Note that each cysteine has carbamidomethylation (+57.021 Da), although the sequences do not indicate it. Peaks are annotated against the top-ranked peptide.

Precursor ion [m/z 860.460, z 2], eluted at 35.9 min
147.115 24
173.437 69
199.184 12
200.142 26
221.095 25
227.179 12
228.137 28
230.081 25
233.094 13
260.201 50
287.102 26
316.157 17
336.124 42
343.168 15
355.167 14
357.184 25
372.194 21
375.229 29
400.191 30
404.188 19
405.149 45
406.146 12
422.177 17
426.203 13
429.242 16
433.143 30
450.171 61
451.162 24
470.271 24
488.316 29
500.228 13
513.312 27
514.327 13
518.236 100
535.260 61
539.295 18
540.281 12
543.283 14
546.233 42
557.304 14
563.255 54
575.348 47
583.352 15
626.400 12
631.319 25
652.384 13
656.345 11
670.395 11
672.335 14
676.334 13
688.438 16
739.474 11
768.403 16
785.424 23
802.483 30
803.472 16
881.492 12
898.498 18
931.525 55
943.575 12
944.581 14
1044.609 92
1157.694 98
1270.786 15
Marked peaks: y10 = 1157.694; y9 = 1044.609; b4 = 450.171; a5 = 535.260; y8 = 931.525; b5 = 563.255; y2 = 260.201; y5 = 575.348; b5-NH3 = 546.233; b3 = 336.124; b4-NH3 = 433.143; int(GDNI) = 400.191; y7 = 802.483; y3 = 375.229; y4 = 488.316; int(GDN) = 287.102; int(IEN) = 357.184; b2 = 221.095; int(IIEN) = 470.271; y1 = 147.115; int(SLD) = 316.157; y6 = 688.438; int(LSLD) = 429.242; int(DNI) = 343.168; y11 = 1270.786; b6 = 676.334
Potential peptides: {"YGDNIIIENLSLDIK": "firm, 99%"}
Molecular formula: C77H126N18O26
Intensity explained: 55%
Bond coverage: 13 of 14
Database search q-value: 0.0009
Precursor neutral mass: 1718.905 Da
Order taken from the database: Y1-G2

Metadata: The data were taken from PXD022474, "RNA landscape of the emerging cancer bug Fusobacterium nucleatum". Taxon: Fusobacterium nucleatum subsp. nucleatum ATCC 23726. Conditions of this sample: strain: ATCC 23726. Digestion of the proteins employed trypsin. Precursors were fragmented using HCD; instrument: Orbitrap Fusion.